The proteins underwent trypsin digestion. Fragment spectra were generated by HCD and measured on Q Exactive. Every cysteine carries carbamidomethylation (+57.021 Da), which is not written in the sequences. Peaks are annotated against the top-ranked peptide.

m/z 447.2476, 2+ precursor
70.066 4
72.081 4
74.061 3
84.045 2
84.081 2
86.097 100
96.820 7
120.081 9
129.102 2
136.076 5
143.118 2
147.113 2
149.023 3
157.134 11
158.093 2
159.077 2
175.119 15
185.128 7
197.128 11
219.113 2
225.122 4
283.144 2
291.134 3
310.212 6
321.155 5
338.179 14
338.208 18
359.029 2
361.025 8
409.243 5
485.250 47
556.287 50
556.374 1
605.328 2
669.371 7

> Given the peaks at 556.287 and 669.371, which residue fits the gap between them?
A gap of 113.084 fits leucine or isoleucine (L/I), residue mass 113.084.

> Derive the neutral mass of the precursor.
892.481 Da = 2 × (m/z − 1.00728).

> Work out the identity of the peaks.
175.119,y1
338.179,y2
485.250,y3
556.287,y4
669.371,y5
225.122,b2
338.208,b3
409.243,b4
158.093,y1-NH3
321.155,y2-NH3
84.045,a1
197.128,a2
310.212,a3
157.134,internal-LA-CO
185.128,internal-LA
219.113,internal-AF
86.097,immonium L/I
120.081,immonium F
136.076,immonium Y

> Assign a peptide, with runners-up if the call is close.
[-17.0265]-QLLAFYR
Reliability: almost certain

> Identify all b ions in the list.
b2, b3 and b4.

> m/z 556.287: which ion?
The peak at m/z 556.287 belongs to y4, i.e. the last 4 residues (AFYR), charge 1+.

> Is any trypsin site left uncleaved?
No site was missed.

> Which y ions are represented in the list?
y1, y2, y3, y4 and y5.